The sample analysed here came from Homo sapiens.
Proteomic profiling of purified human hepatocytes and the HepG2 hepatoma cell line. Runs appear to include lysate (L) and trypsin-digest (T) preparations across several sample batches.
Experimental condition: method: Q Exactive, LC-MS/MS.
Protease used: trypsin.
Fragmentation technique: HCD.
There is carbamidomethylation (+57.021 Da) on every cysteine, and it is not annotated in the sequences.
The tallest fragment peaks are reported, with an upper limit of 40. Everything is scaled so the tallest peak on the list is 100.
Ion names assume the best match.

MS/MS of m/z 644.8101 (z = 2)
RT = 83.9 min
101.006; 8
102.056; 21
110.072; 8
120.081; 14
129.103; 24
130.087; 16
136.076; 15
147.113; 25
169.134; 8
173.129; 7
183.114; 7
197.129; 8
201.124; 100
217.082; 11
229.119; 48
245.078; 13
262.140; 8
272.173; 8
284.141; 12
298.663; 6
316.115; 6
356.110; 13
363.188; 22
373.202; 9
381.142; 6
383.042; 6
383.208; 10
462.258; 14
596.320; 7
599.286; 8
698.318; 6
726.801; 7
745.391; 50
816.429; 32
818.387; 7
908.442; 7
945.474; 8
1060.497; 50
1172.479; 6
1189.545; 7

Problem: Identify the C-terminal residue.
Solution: It is lysine (K).

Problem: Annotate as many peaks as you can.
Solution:
147.113	y1 +K
262.140	y2 +D
363.188	y3 +T
462.258	y4 +V
745.391	y6 +PW
373.202	y6^2
816.429	y7 +A
945.474	y8 +E
1060.497	y9 +N(+0.98)
1189.545	y10 +E
229.119	b2 +VE
129.103	y1-H2O
130.087	y1-NH3
201.124	a2
217.082	TD internal
245.078	EN(+0.98) internal
284.141	PW internal
316.115	N(+0.98)EA internal
383.208	PWV internal
599.286	PWVTD internal
102.056	imm(E)

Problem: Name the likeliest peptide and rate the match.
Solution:
#1 VEN(+0.98)EAPWVTDK (99%)

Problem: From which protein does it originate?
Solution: ATP-binding cassette sub-family C member 2 (ABCC2, Q92887), residues 1278 to 1288.